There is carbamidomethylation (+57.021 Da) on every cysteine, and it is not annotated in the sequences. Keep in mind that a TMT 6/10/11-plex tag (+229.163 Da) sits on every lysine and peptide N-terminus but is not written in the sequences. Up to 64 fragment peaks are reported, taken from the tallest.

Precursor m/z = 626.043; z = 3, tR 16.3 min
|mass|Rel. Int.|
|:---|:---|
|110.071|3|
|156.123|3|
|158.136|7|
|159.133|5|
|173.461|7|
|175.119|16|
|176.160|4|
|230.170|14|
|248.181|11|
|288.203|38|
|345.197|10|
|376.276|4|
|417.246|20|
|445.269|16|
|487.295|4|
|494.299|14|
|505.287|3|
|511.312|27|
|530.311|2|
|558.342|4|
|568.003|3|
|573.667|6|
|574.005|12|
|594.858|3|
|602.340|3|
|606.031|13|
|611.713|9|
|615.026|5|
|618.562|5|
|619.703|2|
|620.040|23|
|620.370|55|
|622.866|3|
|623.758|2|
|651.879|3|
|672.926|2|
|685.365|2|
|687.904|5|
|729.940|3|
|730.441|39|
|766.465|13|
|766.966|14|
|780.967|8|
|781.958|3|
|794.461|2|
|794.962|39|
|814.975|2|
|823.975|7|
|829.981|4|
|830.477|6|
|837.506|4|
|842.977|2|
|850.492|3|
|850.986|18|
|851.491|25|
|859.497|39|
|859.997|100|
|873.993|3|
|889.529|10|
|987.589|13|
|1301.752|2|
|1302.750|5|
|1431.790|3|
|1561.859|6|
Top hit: DGKLDKDEIR [99%]
Elemental formula: C73[13C]12H145N18[15N]3O25; Intensity explained: 49%; Bond coverage: 6 of 9; Protein match: Reticulocalbin-1 (RCN1, Q15293); Taxon: Homo sapiens; Order taken from the database: G2-D5
Ions assigned: 175.119 -> y1 | 288.203 -> y2 | 417.246 -> y3 | 889.529 -> y5 | 445.269 -> y5²⁺ | 766.465 -> y9²⁺ | 511.312 -> y9³⁺ | 345.197 -> b1 | 987.589 -> b5 | 494.299 -> b5²⁺ | 672.926 -> b6²⁺ | 730.441 -> b7²⁺ | 794.962 -> b8²⁺ | 620.040 -> parent-H2O³⁺ | 620.370 -> parent-NH3³⁺ | 230.170 -> intact tag | 766.966 -> y9²⁺ M+1

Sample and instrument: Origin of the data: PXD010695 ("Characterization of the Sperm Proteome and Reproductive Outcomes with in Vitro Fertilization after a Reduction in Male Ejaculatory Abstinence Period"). Sample from Homo sapiens. Sample conditions: material: sperm from semen; clinical group: normal. Proteolysis: trypsin. For these measurements the instrument was Orbitrap Fusion and fragmentation was done by HCD.